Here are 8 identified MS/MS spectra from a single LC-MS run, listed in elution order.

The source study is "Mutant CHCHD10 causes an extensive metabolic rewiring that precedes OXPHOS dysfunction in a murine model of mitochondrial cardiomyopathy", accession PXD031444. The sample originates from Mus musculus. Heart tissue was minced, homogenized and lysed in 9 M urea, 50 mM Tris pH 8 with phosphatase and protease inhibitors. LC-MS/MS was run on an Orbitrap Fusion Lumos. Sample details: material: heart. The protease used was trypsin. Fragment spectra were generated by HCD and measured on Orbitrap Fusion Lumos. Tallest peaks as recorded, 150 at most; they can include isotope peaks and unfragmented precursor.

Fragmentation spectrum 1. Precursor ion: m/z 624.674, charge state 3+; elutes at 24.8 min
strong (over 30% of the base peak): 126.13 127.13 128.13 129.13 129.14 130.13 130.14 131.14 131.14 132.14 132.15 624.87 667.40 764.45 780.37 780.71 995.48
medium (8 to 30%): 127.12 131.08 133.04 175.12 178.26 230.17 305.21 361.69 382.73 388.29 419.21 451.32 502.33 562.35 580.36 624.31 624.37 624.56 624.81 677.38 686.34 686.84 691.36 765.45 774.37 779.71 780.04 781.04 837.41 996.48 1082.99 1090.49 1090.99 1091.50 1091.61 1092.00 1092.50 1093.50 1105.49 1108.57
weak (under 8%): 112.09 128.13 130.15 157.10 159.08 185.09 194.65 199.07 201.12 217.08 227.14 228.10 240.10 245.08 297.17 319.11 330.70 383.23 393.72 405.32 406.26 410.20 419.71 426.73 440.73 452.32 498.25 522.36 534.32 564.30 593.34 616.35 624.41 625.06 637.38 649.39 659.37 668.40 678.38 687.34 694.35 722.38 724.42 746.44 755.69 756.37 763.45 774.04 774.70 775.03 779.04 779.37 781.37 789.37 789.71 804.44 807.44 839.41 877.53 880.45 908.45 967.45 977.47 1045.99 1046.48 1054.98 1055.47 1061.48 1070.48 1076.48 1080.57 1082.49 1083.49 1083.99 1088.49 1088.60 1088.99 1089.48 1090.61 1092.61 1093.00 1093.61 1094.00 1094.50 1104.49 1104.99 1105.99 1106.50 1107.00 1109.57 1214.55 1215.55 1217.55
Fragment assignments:
y4 764.45
reporter 129.13
reporter 130.13
reporter 129.14
reporter 130.14
reporter 131.14
y3 667.40
b6 995.48
reporter 126.13
reporter 131.14
reporter 132.15
reporter 128.13
reporter 127.13
reporter 132.14
y4²⁺ 382.73
reporter 127.12
y1 451.32
imm C(cam) 133.04
int K[TMTpro]ED 677.38
y2 580.36
int C[Carbamidomethyl]K[TMTpro]ED 837.41
cleaved tag 305.21
y4 iso1 765.45
y2-H2O 562.35
b6 iso1 996.48
b7 1108.57
b2 159.08
a7 1080.57
b3 319.11
y4-H2O 746.44
b5 880.45
y5 877.53
reporter 128.13
int K[TMTpro]ED iso1 678.38
int C[Carbamidomethyl]K[TMTpro]E 722.38
y3-H2O 649.39
y1 iso1 452.32
b6-H2O 977.47
y4²⁺ iso1 383.23
y3 iso1 668.40
b6²⁺ 498.25
int K[TMTpro]ED-H2O 659.37
b5²⁺ 440.73
reporter 130.15
Candidates, best first:
1. SAC[Carbamidomethyl]K[TMTpro]EDIPSEK[TMTpro] (99%)
Theoretical neutral mass: 1870.9956 Da | Bonds covered: 8 of 10 | Order not shown by the fragments: S1-A2, K4-E5

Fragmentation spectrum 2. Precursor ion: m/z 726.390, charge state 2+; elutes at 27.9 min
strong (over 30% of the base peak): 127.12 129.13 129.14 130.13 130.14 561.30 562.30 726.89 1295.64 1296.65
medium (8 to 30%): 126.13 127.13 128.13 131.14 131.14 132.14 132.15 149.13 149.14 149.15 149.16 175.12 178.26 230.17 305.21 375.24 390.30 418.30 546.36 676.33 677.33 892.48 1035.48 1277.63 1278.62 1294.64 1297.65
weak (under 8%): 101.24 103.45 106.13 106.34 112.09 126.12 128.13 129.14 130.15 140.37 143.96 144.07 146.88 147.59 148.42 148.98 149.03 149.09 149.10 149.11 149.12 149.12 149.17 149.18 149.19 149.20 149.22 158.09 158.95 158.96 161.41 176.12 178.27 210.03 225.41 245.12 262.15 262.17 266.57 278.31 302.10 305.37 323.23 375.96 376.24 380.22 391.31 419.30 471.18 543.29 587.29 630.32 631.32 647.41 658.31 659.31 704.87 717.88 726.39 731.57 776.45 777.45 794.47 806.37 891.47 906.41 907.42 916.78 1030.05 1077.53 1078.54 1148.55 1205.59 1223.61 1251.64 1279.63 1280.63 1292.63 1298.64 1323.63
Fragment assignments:
reporter 130.13
reporter 129.13
y5 561.30
reporter 129.14
reporter 130.14
y5 iso1 562.30
reporter 127.12
reporter 128.13
reporter 131.14
reporter 127.13
reporter 126.13
reporter 131.14
y1 175.12
b1 418.30
reporter 132.14
reporter 132.15
y6 676.33
y3 375.24
cleaved tag 305.21
b2 546.36
a1 390.30
b5 891.47
b4 776.45
b4 iso1 777.45
y2-NH3 245.12
reporter 128.13
y2 262.15
b7 1077.53
precursor-NH3²⁺ 717.88
b1 iso1 419.30
y6-H2O 658.31
a1 iso1 391.31
int EN[Deamidated]G 302.10
y5-H2O 543.29
y3 iso1 376.24
y8 906.41
precursor²⁺ 726.39
reporter 130.15
b3 647.41
y1-NH3 158.09
reporter 129.14
y1 iso1 176.12
imm R-NH3 112.09
reporter 126.12
Candidates, best first:
1. [TMTpro]-LQTEN[Deamidated]GELSR (99%)
Theoretical neutral mass: 1450.7588 Da | Bonds covered: 8 of 9 | From protein: Myosin-7 (Myh7, Q91Z83) | Order not shown by the fragments: G6-E7

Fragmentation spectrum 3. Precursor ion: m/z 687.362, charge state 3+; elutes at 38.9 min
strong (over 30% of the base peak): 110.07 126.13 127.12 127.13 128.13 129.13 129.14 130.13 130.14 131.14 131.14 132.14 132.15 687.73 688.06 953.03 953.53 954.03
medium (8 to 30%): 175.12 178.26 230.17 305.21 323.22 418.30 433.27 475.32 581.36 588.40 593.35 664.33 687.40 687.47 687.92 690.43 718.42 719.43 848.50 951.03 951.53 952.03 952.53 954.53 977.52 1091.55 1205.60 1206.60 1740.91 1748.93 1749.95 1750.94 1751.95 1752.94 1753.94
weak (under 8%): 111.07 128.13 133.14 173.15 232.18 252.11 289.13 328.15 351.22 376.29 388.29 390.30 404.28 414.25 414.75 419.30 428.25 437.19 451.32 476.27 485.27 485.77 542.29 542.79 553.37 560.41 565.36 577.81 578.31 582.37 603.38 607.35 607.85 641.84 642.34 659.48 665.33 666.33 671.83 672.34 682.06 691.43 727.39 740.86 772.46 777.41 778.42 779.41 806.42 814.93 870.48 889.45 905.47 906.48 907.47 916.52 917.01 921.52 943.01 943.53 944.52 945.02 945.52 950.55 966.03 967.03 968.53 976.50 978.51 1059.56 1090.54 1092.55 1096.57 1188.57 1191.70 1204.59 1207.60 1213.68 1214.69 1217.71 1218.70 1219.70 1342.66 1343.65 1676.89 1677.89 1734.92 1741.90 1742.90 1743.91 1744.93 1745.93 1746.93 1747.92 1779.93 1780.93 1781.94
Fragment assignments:
reporter 127.13
reporter 127.12
reporter 132.14
reporter 126.13
reporter 128.13
reporter 129.13
reporter 131.14
reporter 131.14
reporter 130.13
reporter 132.15
reporter 129.14
reporter 130.14
imm H 110.07
b3 718.42
b2 581.36
b1 418.30
y11 iso1 1205.60
cleaved tag 305.21
b3 iso1 719.43
y1 175.12
y10 iso1 1091.55
a3 690.43
y11 iso2 1206.60
y9 iso1 977.52
y6 664.33
reporter 128.13
y11 1204.59
y7 777.41
y8 iso1 906.48
y8 905.47
b6²⁺ iso1 542.79
b2 iso1 582.37
y7 iso1 778.42
y9 976.50
a3 iso1 691.43
b7²⁺ iso1 578.31
y6 iso1 665.33
b5²⁺ 485.27
b7²⁺ 577.81
y9 iso2 978.51
b1 iso1 419.30
y10 1090.54
y10 iso2 1092.55
a1 390.30
b5²⁺ iso1 485.77
b8²⁺ iso1 642.34
y7 iso2 779.41
y8 iso2 907.47
b6²⁺ 542.29
y2-NH3 289.13
imm H iso1 111.07
b4²⁺ 428.25
y4 476.27
reporter 133.14
a2 553.37
y6 iso2 666.33
int HNNA 437.19
y11 iso3 1207.60
b8²⁺ 641.84
Candidates, best first:
1. [TMTpro]-LYHHNNAQLGMAVMR via the M+1 peak (99%)
Theoretical neutral mass: 2058.0576 Da | Bonds covered: 11 of 14 | From protein: Histone-lysine N-methyltransferase Smyd1 (Smyd1, P97443) | Order not shown by the fragments: G10-M11, A12-M14

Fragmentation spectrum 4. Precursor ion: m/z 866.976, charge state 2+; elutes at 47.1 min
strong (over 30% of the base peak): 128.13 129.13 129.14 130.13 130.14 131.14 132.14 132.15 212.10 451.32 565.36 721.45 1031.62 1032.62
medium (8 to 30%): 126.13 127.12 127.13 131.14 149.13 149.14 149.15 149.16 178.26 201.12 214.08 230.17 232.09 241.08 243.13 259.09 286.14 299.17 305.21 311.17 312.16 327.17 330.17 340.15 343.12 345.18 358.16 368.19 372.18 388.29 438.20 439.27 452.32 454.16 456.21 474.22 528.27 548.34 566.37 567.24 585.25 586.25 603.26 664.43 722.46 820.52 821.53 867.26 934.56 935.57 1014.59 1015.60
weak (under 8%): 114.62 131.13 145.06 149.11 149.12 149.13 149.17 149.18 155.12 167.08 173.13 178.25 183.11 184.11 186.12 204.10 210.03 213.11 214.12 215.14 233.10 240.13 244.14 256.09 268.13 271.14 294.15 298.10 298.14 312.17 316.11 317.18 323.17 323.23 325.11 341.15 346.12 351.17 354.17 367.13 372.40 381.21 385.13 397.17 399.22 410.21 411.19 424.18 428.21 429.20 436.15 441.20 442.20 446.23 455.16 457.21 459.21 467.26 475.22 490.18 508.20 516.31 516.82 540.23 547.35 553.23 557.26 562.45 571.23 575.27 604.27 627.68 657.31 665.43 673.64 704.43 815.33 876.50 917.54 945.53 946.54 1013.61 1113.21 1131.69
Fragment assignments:
y7 1031.62
y7 iso1 1032.62
y4 721.45
y2 565.36
reporter 130.14
reporter 129.14
reporter 130.13
reporter 129.13
y1 451.32
reporter 131.14
reporter 132.15
int PN 212.10
reporter 128.13
reporter 132.14
reporter 127.12
reporter 126.13
int EE 259.09
y4 iso1 722.46
reporter 127.13
reporter 131.14
y2 iso1 566.37
b5-H2O 456.21
y5 820.52
b3 232.09
int LE 243.13
b4-H2O 327.17
cleaved tag 305.21
y3 664.43
int VPN 311.17
b3-H2O 214.08
y7-NH3 1014.59
y5 iso1 821.53
b6-H2O 585.25
int LEE 372.18
b5 474.22
int SLE-H2O 312.16
b6 603.26
y6 934.56
int EEV 358.16
y1 iso1 452.32
int PNVG 368.19
y7-NH3 iso1 1015.60
int EE-H2O 241.08
y2-NH3 548.34
y6 iso1 935.57
int SL 201.12
int EEV-H2O 340.15
b6-H2O iso1 586.25
int SLE 330.17
b4 345.18
y7²⁺ 516.31
b5-H2O iso1 457.21
int SL-CO 173.13
a6 575.27
a4 317.18
b2 145.06
y4-NH3 704.43
y3 iso1 665.43
y7²⁺ iso1 516.82
b5 iso1 475.22
a5 446.23
int SL-H2O 183.11
int PNVGV 467.26
int PN-CO 184.11
int SLEE 459.21
y6-NH3 917.54
int LE-CO 215.14
reporter 131.13
a3 204.10
int NVG 271.14
int PN iso1 213.11
y2-H2O 547.35
int EEV-H2O iso1 341.15
int NV 214.12
int LE iso1 244.14
int VPN iso1 312.17
int LEE-H2O 354.17
b6 iso1 604.27
b3 iso1 233.10
int NV-CO 186.12
Candidates, best first:
1. SGSLEEVPNVGVNK[TMTpro] (99%)
Theoretical neutral mass: 1731.9328 Da | Bonds covered: 12 of 13 | From protein: Biliverdin reductase A (Blvra, Q9CY64) | Order not shown by the fragments: S1-G2

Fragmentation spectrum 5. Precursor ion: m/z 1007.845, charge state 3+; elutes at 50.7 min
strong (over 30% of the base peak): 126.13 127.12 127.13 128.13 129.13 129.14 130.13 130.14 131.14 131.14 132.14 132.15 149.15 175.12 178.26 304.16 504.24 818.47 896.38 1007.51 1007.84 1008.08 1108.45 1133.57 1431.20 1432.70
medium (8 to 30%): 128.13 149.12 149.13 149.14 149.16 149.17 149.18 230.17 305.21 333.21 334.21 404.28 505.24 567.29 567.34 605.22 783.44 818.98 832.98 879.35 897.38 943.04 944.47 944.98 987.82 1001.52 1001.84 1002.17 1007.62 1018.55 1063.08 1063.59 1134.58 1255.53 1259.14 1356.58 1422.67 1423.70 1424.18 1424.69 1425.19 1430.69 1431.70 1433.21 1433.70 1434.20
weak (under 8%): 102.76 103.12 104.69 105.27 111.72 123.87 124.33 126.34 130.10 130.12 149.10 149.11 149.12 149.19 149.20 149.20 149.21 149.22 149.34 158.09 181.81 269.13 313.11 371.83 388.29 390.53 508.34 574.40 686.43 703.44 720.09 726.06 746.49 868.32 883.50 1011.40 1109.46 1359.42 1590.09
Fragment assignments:
precursor³⁺ iso1 1007.84
reporter 132.14
reporter 129.13
y4 504.24
reporter 131.14
reporter 132.15
reporter 126.13
reporter 127.12
reporter 127.13
reporter 130.13
reporter 131.14
reporter 130.14
reporter 129.14
y7 896.38
b7 1133.57
y2 304.16
reporter 128.13
y1 175.12
precursor³⁺ 1007.51
y9 1108.45
b4 818.47
b7 iso1 1134.58
precursor-NH3³⁺ iso1 1002.17
cleaved tag 305.21
y7 iso1 897.38
b13²⁺ 1063.08
b13²⁺ iso1 1063.59
b8²⁺ 783.44
b6 1018.55
precursor-NH3³⁺ 1001.84
b9²⁺ 832.98
y11 1356.58
y13²⁺ 944.47
b7²⁺ 567.29
y4 iso1 505.24
y13²⁺ iso1 944.98
b19²⁺ 1423.70
precursor-H2O³⁺ 1001.52
y10 1255.53
reporter 128.13
b16²⁺ 1259.14
int PDNYD 605.22
y7-NH3 879.35
y9 iso1 1109.46
b10²⁺ 883.50
y8 1011.40
b3 703.44
y1-NH3 158.09
b2 574.40
Candidates, best first:
1. [TMTpro]-IREDAEDK[TMTpro]VTFPDNYDAEER via the M+1 peak (99%)
Theoretical neutral mass: 3019.5020 Da | Bonds covered: 14 of 19 | From protein: Inactive ADP-ribosyltransferase ARH2 (Adprhl1, Q8BGK2) | Order not shown by the fragments: I1-R2, A5-E6, N14-D16, A17-E18

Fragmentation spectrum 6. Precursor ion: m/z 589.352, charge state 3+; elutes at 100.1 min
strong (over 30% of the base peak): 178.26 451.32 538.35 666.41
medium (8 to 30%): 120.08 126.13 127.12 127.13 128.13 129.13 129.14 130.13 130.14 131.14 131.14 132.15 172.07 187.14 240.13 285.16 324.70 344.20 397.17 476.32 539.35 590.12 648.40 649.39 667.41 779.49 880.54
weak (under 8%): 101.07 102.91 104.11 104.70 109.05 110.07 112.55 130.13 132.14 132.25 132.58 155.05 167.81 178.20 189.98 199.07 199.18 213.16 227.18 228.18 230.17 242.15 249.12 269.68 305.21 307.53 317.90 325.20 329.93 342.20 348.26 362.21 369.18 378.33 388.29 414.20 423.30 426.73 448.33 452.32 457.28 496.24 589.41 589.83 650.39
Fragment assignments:
y2 538.35
y3 666.41
y1 451.32
b2 172.07
reporter 130.14
reporter 131.14
reporter 129.14
reporter 130.13
reporter 132.15
y3-NH3 649.39
reporter 126.13
y2 iso1 539.35
reporter 128.13
reporter 127.13
reporter 129.13
y3-H2O²⁺ 324.70
y5 880.54
int LFT-H2O 344.20
imm F 120.08
y4 779.49
b3 285.16
reporter 127.12
reporter 131.14
b4-NH3 397.17
y3 iso1 667.41
y3-H2O 648.40
y2²⁺ 269.68
y3-NH3 iso1 650.39
int VL 213.16
reporter 132.14
cleaved tag 305.21
b4 414.20
int FT 249.12
b5-NH3 496.24
y1 iso1 452.32
int LEV 342.20
y3-H2O²⁺ iso1 325.20
int LL-CO 199.18
int LFT 362.21
int IQ 242.15
b2-NH3 155.05
int LL 227.18
imm Q 101.07
reporter 130.13
Candidates, best first:
1. GNLEVLLFTIQSK[TMTpro] (99%)
Theoretical neutral mass: 1765.0310 Da | Bonds covered: 8 of 12 | Order not shown by the fragments: G1-N2, V5-F8

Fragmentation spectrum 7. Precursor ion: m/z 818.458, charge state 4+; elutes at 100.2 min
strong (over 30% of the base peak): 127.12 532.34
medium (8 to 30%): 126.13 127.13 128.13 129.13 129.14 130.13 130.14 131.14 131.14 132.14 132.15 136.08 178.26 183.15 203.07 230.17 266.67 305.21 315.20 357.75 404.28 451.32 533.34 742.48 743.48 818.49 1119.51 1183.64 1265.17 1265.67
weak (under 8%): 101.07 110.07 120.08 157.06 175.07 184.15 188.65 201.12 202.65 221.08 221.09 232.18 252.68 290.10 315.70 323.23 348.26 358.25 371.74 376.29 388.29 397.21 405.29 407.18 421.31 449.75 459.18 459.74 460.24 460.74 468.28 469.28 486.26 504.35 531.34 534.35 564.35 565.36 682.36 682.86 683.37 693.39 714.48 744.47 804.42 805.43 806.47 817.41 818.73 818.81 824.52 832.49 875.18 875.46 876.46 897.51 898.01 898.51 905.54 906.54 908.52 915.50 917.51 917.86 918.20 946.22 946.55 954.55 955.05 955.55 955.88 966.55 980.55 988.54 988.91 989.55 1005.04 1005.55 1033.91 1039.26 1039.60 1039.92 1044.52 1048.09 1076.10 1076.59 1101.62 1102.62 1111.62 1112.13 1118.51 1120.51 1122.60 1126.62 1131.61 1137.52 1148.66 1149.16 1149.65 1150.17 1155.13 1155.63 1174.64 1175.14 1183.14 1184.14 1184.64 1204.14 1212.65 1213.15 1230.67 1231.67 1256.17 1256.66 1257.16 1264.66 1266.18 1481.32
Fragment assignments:
b2 532.34
reporter 127.12
b1 404.28
reporter 131.14
reporter 128.13
b4 742.48
b2 iso1 533.34
reporter 131.14
reporter 132.15
reporter 127.13
imm Y 136.08
reporter 132.14
reporter 129.13
y20²⁺ iso1 1265.17
y20²⁺ iso2 1265.67
reporter 126.13
cleaved tag 305.21
y2-H2O 203.07
reporter 130.14
reporter 130.13
b4 iso1 743.48
reporter 129.14
y19²⁺ iso1 1183.64
y9 988.54
y19²⁺ iso2 1184.14
y13²⁺ iso1 898.01
b5 905.54
y11-H2O 1212.65
b1 iso1 405.29
y8 875.46
y10 1101.62
y2 221.08
a1 376.29
y8 iso1 876.46
y9-NH3²⁺ 486.26
y11 iso1 1231.67
y20-NH3²⁺ iso1 1256.66
a4 714.48
y20-NH3²⁺ 1256.17
b19³⁺ 917.51
y3-H2O 290.10
y11 1230.67
a2 504.35
y20²⁺ 1264.66
y19²⁺ 1183.14
b2 iso2 534.35
y20-NH3²⁺ iso2 1257.16
y19-NH3²⁺ iso1 1175.14
y9 iso1 989.55
y10 iso1 1102.62
y7 804.42
y19²⁺ iso3 1184.64
imm Q 101.07
y19-NH3²⁺ 1174.64
y20²⁺ iso3 1266.18
int EIMK[TMTpro] 806.47
b5 iso1 906.54
y4 407.18
y13²⁺ 897.51
int YG 221.09
y7 iso1 805.43
b14-H2O²⁺ iso1 1076.59
int MK[TMTpro] 564.35
b14-H2O²⁺ 1076.10
int MK[TMTpro]E 693.39
Candidates, best first:
1. [TMTpro]-VQPIYGGTNEIMK[TMTpro]ELIARQIVSDS via the M+1 peak (90%)
2. [TMTpro]-VQPIYGGTN[Deamidated]EIMK[TMTpro]ELIARQIVSDS (10%)
A deamidated peptide is hard to tell from a heavier isotope of the unmodified one.
Theoretical neutral mass: 3268.7986 Da | Bonds covered: 13 of 23 | From protein: Long-chain specific acyl-CoA dehydrogenase, mitochondrial (Acadl, P51174) | Order not shown by the fragments: P3-I4, G6-I11, M12-K13, R18-Q19, V21-S22, D23-S24

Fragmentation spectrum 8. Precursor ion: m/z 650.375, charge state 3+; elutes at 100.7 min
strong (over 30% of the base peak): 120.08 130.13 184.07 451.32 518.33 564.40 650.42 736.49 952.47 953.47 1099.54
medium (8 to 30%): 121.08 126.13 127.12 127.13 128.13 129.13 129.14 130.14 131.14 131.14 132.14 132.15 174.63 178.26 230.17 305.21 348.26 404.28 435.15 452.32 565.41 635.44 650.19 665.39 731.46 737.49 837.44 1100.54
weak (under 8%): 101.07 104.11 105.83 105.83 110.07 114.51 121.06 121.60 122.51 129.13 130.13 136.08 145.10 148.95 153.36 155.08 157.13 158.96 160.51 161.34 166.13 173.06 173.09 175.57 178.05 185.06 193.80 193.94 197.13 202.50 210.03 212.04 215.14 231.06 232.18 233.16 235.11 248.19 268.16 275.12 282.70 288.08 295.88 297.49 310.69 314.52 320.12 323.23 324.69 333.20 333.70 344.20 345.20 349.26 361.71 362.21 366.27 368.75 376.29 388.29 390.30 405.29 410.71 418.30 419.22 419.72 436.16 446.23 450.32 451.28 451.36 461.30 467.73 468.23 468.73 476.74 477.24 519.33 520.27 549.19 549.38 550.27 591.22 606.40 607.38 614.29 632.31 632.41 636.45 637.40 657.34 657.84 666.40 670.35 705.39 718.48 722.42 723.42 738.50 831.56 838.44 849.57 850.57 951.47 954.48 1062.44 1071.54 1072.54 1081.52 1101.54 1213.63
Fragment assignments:
b6 952.47
y1 451.32
imm F 120.08
y2 564.40
b6 iso1 953.47
reporter 130.13
y4 736.49
b2 518.33
b7 1099.54
y1 iso1 452.32
reporter 131.14
reporter 129.13
reporter 129.14
reporter 130.14
y3 635.44
b1 404.28
reporter 132.14
b7 iso1 1100.54
reporter 127.13
b3 665.39
reporter 126.13
reporter 128.13
reporter 131.14
reporter 132.15
y2 iso1 565.41
y4 iso1 737.49
reporter 127.12
b5 837.44
cleaved tag 305.21
int FGDD 435.15
imm F iso1 121.08
b2 iso1 519.33
b3 iso1 666.40
y3 iso1 636.45
int GDD 288.08
b6 iso2 954.48
int LT-H2O 197.13
b4 722.42
b5 iso1 838.44
int TA-CO 145.10
a7 iso1 1072.54
b7 iso2 1101.54
a7 1071.54
int LT 215.14
int TA 173.09
int FGD 320.12
y4-H2O 718.48
b1 iso1 405.29
a3 637.40
a1 376.29
y5 849.57
y5 iso1 850.57
b4 iso1 723.42
y4 iso2 738.50
b4-NH3 705.39
y2²⁺ 282.70
b7-H2O 1081.52
reporter 130.13
y5-H2O 831.56
int GD 173.06
int DD 231.06
reporter 129.13
y4²⁺ 368.75
int FGDD iso1 436.16
int TA-H2O 155.08
Candidates, best first:
1. [TMTpro]-VNFGDDFLTALK[TMTpro] via the M+1 peak (99%)
Theoretical neutral mass: 1947.0963 Da | Bonds covered: 11 of 11 | From protein: Tubulin-specific chaperone E (Tbce, Q8CIV8) | Order not shown by the fragments: none